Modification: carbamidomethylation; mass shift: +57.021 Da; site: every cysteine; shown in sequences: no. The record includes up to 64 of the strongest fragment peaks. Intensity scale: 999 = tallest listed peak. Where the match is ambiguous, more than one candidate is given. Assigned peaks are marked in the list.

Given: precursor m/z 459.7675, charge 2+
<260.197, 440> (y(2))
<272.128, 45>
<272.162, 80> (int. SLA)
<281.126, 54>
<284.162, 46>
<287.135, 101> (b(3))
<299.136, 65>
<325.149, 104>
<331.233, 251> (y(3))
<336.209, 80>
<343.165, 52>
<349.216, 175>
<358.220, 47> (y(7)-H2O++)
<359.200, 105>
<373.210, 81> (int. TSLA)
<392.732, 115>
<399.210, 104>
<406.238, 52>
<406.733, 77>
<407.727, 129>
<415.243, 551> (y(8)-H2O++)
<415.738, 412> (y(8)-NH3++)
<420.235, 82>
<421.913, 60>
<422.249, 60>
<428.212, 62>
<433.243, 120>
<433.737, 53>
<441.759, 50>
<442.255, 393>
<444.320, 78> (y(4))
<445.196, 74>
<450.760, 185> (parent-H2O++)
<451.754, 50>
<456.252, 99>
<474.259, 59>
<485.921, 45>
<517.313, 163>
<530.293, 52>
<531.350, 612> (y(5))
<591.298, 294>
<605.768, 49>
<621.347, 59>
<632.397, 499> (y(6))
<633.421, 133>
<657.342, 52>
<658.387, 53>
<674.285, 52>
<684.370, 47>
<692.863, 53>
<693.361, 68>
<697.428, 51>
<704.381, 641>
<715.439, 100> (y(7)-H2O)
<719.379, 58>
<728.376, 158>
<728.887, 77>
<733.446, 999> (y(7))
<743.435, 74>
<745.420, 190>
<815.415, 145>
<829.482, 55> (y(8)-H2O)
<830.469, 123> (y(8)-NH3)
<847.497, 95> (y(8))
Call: ANTTSLALK (confidence 99%)
Formula: C39H71N11O14 | Calculated mass: 917.5182 Da | Error: +2.4 ppm | Share of listed intensity explained: 49% | Precursor neutral mass: 917.520 Da | Order not shown by the fragments: L8-K9

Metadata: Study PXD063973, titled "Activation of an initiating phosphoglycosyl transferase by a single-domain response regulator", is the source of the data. Sampled organism(s): Myxococcus xanthus DK 1622. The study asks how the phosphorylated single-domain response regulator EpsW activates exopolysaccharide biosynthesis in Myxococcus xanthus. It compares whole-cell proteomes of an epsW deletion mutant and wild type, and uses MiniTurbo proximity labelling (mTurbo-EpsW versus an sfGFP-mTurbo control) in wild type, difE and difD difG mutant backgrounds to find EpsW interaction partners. Experimental condition: strain: DK1622 background; material: cells. The proteins had been digested by trypsin. Instrument = Orbitrap Exploris 480; fragmentation = HCD.